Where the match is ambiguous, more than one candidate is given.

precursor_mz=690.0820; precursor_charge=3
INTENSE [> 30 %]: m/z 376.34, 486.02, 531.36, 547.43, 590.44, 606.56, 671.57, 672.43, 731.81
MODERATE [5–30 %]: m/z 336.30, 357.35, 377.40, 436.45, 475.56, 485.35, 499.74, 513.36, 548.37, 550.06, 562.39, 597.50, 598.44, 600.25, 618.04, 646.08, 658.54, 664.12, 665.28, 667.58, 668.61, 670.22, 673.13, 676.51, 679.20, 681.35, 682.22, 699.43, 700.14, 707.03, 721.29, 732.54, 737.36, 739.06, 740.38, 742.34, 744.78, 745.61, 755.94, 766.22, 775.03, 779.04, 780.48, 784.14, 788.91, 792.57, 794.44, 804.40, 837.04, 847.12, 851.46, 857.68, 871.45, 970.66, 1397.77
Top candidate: [TMT6plex]-SMVPVQVQLDAPVVK[TMT6plex]
Confidence in the match: 99%
Could also be: none found
Modified residues: a TMT 6/10/11-plex tag on the N-terminus and a TMT 6/10/11-plex tag on K15; Molecular formula: C88[13C]8H164N20[15N]2O25S; Calculated mass: 2067.2168 Da; Backbone bonds with an ion: 7 of 14; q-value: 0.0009; From protein: Regulator of chromosome condensation (Rcc1, Q8VE37); Organism: Mus musculus; Neutral mass: 2067.224 Da; Order taken from the database: S1-V3, P4-Q6, V7-L9, P12-V13
Assigned peaks: 376.34 y1 | 475.56 y2 | 671.57 y4 | 336.30 y4++ | 857.68 y6 | 547.43 b3 | 871.45 b6 | 436.45 b6++ | 606.56 b9++ | 664.12 b10++ | 1397.77 b11 | 699.43 b11++ | 847.12 b14++ | 590.44 y9-H2O++ | 597.50 b9-H2O++ | 739.06 b12-H2O++ | 486.02 y7++ or b7++ | 550.06 y8++ or b8++ | 970.66 y7 or b7 | 377.40 y1 isotope | 548.37 b3 isotope | 672.43 y4 isotope

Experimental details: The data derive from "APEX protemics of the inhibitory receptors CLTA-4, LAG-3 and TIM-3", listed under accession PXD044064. This sample is of Mus musculus origin. Recorded for this sample: strain: CL4 TCR transgenic BALB/c; material: CD8+ cytotoxic T cells; medium: IL-2 medium; extract: streptavidin pull-down of APEX2 biotinylated proteins. Protease: trypsin. Acquisition details: instrument Orbitrap Fusion, fragmentation CID. Fragment masses are of low resolution, good to about 0.5 m/z.